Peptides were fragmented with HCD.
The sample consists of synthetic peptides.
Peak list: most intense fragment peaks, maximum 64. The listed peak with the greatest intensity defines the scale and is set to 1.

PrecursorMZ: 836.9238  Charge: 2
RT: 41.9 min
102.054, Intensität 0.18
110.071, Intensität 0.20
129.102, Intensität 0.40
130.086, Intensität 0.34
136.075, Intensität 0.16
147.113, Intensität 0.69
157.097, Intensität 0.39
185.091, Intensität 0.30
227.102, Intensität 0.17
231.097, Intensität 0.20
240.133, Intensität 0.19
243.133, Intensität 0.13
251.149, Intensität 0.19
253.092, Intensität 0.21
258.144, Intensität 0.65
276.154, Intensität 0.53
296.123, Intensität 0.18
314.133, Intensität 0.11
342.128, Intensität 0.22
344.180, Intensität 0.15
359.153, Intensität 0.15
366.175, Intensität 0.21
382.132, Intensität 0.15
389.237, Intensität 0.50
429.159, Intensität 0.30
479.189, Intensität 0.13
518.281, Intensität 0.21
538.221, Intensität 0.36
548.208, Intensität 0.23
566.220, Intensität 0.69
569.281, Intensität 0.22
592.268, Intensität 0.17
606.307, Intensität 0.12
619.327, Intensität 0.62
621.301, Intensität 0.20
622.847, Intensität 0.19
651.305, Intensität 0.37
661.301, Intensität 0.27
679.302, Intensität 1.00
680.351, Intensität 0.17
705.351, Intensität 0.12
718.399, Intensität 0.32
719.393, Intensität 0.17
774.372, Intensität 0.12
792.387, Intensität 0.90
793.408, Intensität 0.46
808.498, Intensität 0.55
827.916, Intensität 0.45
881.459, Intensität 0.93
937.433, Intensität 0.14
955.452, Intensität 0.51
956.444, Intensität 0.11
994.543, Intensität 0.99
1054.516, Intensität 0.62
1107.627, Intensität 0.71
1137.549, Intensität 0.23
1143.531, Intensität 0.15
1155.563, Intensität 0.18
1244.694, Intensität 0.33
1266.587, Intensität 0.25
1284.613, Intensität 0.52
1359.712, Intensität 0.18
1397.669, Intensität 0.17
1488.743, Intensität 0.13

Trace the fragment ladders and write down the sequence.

Converting the precursor at m/z 836.9238 (2+) to neutral mass gives 1671.833 Da.

Reading the y ions from the C-terminus, with water plus a proton (19.018) as the start:
y1 147.113: +128.095 = K
y2 276.154: +129.041 = E
y3 389.237: +113.083 = L/I
y4 518.281: +129.044 = E
y5 619.327: +101.046 = T
y6 718.399: +99.072 = V
y7 881.459: +163.060 = Y
y8 994.543: +113.084 = L/I
y9 1107.627: +113.084 = L/I
y10 1244.694: +137.067 = H
y11 1359.712: +115.018 = D
y12 1488.743: +129.031 = E
Interval from the last y ion to the full peptide (MH+): 184.10 = a gap that may be P + S (this step gives no order)

b-ion ladder, read starting at the N-terminus, from a single proton (1.007):
b2 185.091: +184.084 = a gap that may be P + S (this step gives no order)
b3 314.133: +129.042 = E
b4 429.159: +115.026 = D
b5 566.220: +137.061 = H
b6 679.302: +113.082 = L/I
b7 792.387: +113.085 = L/I
b8 955.452: +163.065 = Y
b9 1054.516: +99.064 = V
b10 1155.563: +101.047 = T
b11 1284.613: +129.050 = E
Beyond the last b ion, up to the whole peptide (MH+, less water): 370.22 = unidentified residues

That gives [184.084 Da]EDHLLYVTELEK; these steps do not settle the rest. Read L as L or I.

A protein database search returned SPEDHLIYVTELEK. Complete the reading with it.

184.084 Da is SP, whose residues add up to 184.085.
The whole peptide comes to 1671.836 Da, against 1671.833 measured.

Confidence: very high
Fragment matches: 147.113 y1+, 276.154 y2+, 389.237 y3+, 518.281 y4+, 619.327 y5+, 718.399 y6+, 881.459 y7+, 994.543 y8+, 1107.627 y9+, 1244.694 y10+, 622.847 y10++, 1359.712 y11+, 680.351 y11++, 1488.743 y12+, 793.408 y13++, 185.091 b2+, 314.133 b3+, 429.159 b4+, 566.220 b5+, 679.302 b6+, 792.387 b7+, 955.452 b8+, 1054.516 b9+, 1155.563 b10+, 1284.613 b11+, 129.102 y1-H2O+, 130.086 y1-NH3+, 258.144 y2-H2O+, 296.123 b3-H2O+, 548.208 b5-H2O+, 661.301 b6-H2O+, 774.372 b7-H2O+, 937.433 b8-H2O+, 1137.549 b10-H2O+, 569.281 b10-H2O++, 1266.587 b11-H2O+, 157.097 a2+, 538.221 a5+, 651.305 a6+, 827.916 p-H2O++, 227.102 internal PE, 231.097 internal TE, 243.133 internal EL, 251.149 internal HL, 253.092 internal DH, 342.128 internal PED, 344.180 internal TEL, 366.175 internal DHL, 382.132 internal EDH, 479.189 internal PEDH, 592.268 internal PEDHL, 705.351 internal PEDHLI, 102.054 imm. E, 110.071 imm. H, 136.075 imm. Y